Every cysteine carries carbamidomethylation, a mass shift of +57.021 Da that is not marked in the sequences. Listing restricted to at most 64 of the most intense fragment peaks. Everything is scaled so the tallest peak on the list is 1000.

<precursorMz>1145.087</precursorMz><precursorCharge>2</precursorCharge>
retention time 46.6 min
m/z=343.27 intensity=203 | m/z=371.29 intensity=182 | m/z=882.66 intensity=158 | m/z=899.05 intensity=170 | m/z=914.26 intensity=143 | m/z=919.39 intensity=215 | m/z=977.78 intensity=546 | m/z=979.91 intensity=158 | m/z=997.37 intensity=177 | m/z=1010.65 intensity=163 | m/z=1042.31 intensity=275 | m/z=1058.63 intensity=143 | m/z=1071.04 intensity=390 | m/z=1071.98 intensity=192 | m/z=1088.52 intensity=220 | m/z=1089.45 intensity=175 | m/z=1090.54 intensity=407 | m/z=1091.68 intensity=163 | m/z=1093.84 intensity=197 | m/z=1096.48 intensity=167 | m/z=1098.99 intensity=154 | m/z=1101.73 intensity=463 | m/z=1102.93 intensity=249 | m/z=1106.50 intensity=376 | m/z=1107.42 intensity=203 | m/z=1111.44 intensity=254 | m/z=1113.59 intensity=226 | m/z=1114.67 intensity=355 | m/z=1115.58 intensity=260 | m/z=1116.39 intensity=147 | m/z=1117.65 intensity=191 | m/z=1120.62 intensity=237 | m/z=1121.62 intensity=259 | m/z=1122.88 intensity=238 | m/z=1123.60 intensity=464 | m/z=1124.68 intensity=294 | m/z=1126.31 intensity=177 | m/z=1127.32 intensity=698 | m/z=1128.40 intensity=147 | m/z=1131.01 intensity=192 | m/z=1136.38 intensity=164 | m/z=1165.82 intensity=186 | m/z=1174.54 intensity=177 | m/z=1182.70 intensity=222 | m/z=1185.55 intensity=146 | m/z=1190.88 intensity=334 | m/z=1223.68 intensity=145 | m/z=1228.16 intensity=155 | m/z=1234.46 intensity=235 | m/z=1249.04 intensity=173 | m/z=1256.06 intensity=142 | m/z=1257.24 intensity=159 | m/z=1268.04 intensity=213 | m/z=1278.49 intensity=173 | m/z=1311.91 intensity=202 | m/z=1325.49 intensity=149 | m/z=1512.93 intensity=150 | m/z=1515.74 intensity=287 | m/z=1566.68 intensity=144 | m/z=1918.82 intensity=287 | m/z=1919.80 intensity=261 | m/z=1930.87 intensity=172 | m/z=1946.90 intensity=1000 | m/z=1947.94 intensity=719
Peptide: RVDMASNPAKETFITGLDAPR, 0.90
Calculated monoisotopic mass: 2288.1583 Da
Matched intensity: 22%
Backbone bonds with an ion: 4 of 20
Taxon: Mus musculus
Measured neutral mass: 2288.159 Da
Peaks accounted for:
- 1090.54: y10
- 1515.74: y14
- 1918.82: y18
- 371.29: b3
- 1946.90: b18
- 343.27: y3 or a3
- 1091.68: y10 isotope
- 1919.80: y18 isotope
- 1947.94: b18 isotope

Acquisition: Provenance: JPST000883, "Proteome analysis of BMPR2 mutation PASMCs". The sample under study is from Mus musculus. The protease used was trypsin. Mass spectrometer: Orbitrap Fusion ETD. Fragment masses are of low resolution, good to about 0.5 m/z.